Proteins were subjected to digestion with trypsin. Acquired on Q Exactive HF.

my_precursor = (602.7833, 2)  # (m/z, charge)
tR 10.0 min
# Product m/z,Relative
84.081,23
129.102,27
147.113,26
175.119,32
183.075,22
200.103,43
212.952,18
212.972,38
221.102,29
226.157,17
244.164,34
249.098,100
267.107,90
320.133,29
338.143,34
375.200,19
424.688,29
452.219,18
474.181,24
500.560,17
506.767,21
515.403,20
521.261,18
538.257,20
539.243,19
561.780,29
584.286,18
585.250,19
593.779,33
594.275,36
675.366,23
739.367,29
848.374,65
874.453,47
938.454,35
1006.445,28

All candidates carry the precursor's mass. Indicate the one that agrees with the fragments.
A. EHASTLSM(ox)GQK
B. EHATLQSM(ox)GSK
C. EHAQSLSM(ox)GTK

C
Matched b and y ion counts: 5 for A, 5 for B and 8 for C.

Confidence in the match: 0.99
Ions assigned:
147.11  y1
452.22  y4
539.24  y5
739.37  y7
938.45  y9
538.26  y10^2
267.11  b2
338.14  b3
129.10  y1-H2O
675.37  y7-CH4SO
874.45  y9-CH4SO
249.10  b2-H2O
320.13  b3-H2O
593.78  precursor-H2O^2
594.28  precursor-NH3^2
200.10  AQ internal
84.08  K-NH3 immonium